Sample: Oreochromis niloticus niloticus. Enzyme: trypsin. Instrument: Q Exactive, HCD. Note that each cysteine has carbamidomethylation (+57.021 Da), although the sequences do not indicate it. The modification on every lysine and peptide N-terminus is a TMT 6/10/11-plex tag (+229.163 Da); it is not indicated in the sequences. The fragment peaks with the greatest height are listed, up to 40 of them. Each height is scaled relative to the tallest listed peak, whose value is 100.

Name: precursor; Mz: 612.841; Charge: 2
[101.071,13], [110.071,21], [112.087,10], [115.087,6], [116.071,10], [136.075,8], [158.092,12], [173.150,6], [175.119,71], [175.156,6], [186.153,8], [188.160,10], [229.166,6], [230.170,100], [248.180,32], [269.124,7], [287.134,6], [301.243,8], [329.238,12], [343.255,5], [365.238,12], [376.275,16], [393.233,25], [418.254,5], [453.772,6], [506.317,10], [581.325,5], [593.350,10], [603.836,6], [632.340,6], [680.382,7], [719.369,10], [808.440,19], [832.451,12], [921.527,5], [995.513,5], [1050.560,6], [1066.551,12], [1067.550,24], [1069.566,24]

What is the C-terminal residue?
R, that is, arginine.

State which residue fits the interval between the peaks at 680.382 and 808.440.
The residue mass of glutamine (Q) is 128.059, which matches the gap of 128.058.

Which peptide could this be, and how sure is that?
YISSQIER
P(correct): 99%

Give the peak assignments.
175.119 -> y1, 632.340 -> y5, 719.369 -> y6, 832.451 -> y7, 393.233 -> b1, 506.317 -> b2, 593.350 -> b3, 680.382 -> b4, 808.440 -> b5, 921.527 -> b6, 1050.560 -> b7, 158.092 -> y1-NH3, 287.134 -> y2-NH3, 365.238 -> a1, 603.836 -> prec-H2O++, 101.071 -> Q immonium, 112.087 -> R-NH3 immonium, 136.075 -> Y immonium, 230.170 -> tag ion

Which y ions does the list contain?
y1, y5, y6 and y7.

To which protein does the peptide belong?
U5 small nuclear ribonucleoprotein 200 kDa helicase (SNRNP200, I3JX75), residues 1474 to 1481.

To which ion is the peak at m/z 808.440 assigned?
What appears at m/z 808.440 is b5, namely the first 5 residues (YISSQ), charge 1+.